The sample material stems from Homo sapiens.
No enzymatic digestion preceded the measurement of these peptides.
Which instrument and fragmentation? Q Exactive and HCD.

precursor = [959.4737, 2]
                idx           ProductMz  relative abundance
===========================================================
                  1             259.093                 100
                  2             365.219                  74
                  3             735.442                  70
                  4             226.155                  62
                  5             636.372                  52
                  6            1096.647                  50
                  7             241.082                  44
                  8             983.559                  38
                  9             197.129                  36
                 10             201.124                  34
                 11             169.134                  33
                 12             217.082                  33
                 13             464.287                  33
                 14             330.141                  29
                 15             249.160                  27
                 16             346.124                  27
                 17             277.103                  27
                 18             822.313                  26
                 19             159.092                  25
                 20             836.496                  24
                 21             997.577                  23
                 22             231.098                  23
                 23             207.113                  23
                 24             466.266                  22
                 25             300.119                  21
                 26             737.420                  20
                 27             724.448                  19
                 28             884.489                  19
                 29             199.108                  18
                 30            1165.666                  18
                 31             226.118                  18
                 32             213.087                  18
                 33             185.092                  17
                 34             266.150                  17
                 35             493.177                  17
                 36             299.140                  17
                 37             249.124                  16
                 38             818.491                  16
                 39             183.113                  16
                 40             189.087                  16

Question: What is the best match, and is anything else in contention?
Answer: VPPAVTGITFLSGGQSEEE
How sure: 99%

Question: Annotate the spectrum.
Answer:
ion	m/z
a2	169.134
int. VT-H2O	183.113
int. SE-CO	189.087
b2	197.129
int. VT	201.124
int. SE	217.082
int. TF	249.124
y2-H2O	259.093
int. PPA	266.150
y2	277.103
int. SGGQ	330.141
int. SEE	346.124
b4	365.219
b5	464.287
int. PPAVT	466.266
y4	493.177
b8	735.442
y8	822.313
b9	836.496
b10	983.559
b11	1096.647
b12-H2O	1165.666